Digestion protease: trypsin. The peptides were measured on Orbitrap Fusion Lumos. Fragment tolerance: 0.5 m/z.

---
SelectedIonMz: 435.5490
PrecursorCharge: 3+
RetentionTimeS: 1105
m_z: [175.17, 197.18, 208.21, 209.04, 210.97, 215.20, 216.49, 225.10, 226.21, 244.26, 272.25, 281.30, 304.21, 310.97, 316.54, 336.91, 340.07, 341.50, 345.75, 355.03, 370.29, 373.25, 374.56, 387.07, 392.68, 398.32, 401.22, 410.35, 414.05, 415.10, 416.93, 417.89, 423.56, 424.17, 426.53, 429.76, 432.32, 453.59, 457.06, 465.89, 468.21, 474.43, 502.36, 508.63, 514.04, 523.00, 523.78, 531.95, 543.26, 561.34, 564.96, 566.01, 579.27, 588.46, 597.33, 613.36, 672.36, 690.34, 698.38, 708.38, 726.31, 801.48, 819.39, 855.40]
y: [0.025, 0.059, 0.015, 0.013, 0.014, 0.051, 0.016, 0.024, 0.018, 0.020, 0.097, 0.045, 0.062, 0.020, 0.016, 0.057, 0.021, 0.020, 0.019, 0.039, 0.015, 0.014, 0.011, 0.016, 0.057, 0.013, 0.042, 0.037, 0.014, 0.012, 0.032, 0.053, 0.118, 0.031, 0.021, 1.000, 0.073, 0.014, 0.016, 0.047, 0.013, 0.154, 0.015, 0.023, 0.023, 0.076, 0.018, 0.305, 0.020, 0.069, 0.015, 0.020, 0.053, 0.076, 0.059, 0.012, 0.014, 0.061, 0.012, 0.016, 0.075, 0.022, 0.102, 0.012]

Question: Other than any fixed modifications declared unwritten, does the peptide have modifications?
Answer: No, nothing to report.

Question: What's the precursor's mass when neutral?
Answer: Computed: 1303.625 Da. Method: (m/z − 1.00728) × 3.

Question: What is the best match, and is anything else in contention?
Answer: ELDKEEEKER (99%)

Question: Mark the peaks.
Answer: prec-H2O(3+) 429.76; y8(2+) 531.95; y7(2+) 474.43; y6 819.39; y4-H2O(2+) 272.25; y9(2+) 588.46; y3 432.32; y4 561.34; y2 304.21; y5 690.34; b5-H2O 597.33; a2 215.20; y6(2+) 410.35; y1 175.17; b9(2+) 566.01